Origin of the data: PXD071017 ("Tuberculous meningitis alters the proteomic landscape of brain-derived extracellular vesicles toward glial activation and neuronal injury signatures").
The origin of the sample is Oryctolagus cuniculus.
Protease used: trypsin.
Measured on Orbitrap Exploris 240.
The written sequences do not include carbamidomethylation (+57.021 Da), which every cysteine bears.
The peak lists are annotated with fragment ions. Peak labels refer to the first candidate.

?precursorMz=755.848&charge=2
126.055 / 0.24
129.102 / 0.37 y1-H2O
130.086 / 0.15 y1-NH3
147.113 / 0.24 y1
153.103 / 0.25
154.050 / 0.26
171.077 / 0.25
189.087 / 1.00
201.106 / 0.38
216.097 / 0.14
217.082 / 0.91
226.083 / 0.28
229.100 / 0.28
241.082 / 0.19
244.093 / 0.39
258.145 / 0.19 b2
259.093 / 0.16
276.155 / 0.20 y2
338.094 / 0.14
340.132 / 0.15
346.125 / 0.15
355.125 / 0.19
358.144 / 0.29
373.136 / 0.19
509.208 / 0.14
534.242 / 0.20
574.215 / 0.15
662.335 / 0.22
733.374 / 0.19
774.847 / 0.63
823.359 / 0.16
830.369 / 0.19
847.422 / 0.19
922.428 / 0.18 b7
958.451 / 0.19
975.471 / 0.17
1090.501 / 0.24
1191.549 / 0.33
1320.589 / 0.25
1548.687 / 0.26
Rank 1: EKEEKDYPSEEK
ID confidence: strong, 85%
Not ruled out: something else (very weak, 15%)
Formula: C64H99N15O27 | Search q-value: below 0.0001 | Protein: Sperm associated antigen 17 (SPAG17, G1STD8) | Residues: 1085-1096 | Observed mass: 1509.681 Da | Order not fixed by the main ion series: E1-K2, E3-Y7, P8-E10
Another precursor seems to contribute: SEENEEPMETDQNAKEEEK [z=3] - b2 217.08, b3 346.13, y4 534.24, y5 662.34, y6 733.37, y8 975.47, y9 1090.50, y10 1191.55, y11 1320.59, y13 1548.69